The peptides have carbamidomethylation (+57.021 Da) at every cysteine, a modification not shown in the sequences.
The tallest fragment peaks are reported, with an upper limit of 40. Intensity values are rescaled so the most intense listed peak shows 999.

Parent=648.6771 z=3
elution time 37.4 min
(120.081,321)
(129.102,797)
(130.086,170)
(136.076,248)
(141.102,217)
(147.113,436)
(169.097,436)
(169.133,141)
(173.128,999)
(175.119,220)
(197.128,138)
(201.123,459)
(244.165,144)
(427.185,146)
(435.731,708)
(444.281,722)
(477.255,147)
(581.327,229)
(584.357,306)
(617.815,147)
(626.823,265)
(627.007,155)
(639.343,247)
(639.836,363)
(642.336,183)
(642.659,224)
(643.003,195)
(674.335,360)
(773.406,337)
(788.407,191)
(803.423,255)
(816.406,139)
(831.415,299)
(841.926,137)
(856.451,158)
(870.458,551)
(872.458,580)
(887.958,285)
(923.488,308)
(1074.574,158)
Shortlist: {"SLSSIKIEDTPVDDPSLK": "highly likely"}
Molecular formula: C84H142N20O32
Share of listed intensity explained: 56%
Order taken from the database: S1-L2, S3-T10, P15-L17
Matched peaks: [(173.128, "a2"), (129.102, "y1-18"), (444.281, "y4"), (435.731, "y8(2+)"), (872.458, "y16(2+)"), (870.458, "y8"), (201.123, "b2"), (147.113, "y1"), (674.335, "y6"), (773.406, "y7"), (643.003, "prec-17(3+)"), (130.086, "y1-17"), (1074.574, "b10"), (477.255, "y9-18(2+)"), (427.185, "int(PVDD)"), (169.133, "int(PV-28)"), (197.128, "int(PV)")]

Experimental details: Experimental condition: run type: standard. Precursors were fragmented using HCD. The peptides are synthetic standards.